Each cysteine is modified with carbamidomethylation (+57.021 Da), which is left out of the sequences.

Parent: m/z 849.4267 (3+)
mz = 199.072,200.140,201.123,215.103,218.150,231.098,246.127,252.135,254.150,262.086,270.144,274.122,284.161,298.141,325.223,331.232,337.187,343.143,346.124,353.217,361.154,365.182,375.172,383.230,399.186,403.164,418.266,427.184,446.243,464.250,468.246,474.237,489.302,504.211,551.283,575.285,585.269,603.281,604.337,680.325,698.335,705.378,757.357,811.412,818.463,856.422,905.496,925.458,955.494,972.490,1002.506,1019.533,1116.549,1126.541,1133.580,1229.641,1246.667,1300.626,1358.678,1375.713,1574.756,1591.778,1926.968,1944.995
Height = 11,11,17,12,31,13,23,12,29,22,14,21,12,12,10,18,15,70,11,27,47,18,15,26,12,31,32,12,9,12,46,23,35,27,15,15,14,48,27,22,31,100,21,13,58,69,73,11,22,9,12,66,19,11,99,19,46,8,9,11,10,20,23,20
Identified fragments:
| m/z | ion |
|---|---|
| 218.150 | y2 |
| 331.232 | y3 |
| 418.266 | y4 |
| 489.302 | y5 |
| 604.337 | y6 |
| 705.378 | y7 |
| 818.463 | y8 |
| 905.496 | y9 |
| 1019.533 | y10 |
| 1133.580 | y11 |
| 1246.667 | y12 |
| 1375.713 | y13 |
| 1591.778 | y15 |
| 972.490 | y19(2+) |
| 201.123 | b2 |
| 361.154 | b3 |
| 474.237 | b4 |
| 603.281 | b5 |
| 757.357 | b7 |
| 856.422 | b8 |
| 955.494 | b9 |
| 200.140 | y2-H2O |
| 1002.506 | y10-NH3 |
| 1116.549 | y11-NH3 |
| 1229.641 | y12-NH3 |
| 1358.678 | y13-NH3 |
| 1574.756 | y15-NH3 |
| 1926.968 | y19-NH3 |
| 343.143 | b3-H2O |
| 585.269 | b5-H2O |
| 446.243 | a4 |
| 575.285 | a5 |
| 215.103 | internal VD |
| 231.098 | internal TE |
| 246.127 | internal CI-CO |
| 254.150 | internal PGV |
| 262.086 | internal TC |
| 274.122 | internal CI |
| 346.124 | internal DTE |
| 353.217 | internal PGVV |
| 375.172 | internal TCI |
| 403.164 | internal CIE |
| 468.246 | internal PGVVD |
| 504.211 | internal TCIE |
Matches:
1. VTCIEPGVVDTELNNSITDASLAK 99%
PTMs: only the fixed ones
Elemental formula: C107H180N28O41S
Calculated mass: 2545.2581 Da
Mass error: +0.0 ppm
Matched intensity: 82%
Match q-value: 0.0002
Protein match: Putative oxidoreductase, short chain dehydrogenase/reductase family (NVIE_018500, A0A060HKU4)
Species: Nitrososphaera viennensis
Precursor neutral mass: 2545.258 Da
Order not shown by the fragments: V1-T2, P6-G7, D10-T11, A23-K24

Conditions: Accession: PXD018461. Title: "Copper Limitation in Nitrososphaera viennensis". The sample under study is from Nitrososphaera viennensis EN76. Sample conditions: strain: EN76; material: cells; treatment: copper limitation (TETA chelator); time: 13 days; extract: TRIzol protein extract. The protease here was trypsin. The instrument was Q Exactive Plus. Peaks come from MaxQuant's processed lists, in which most multiply charged fragments are given as 1+.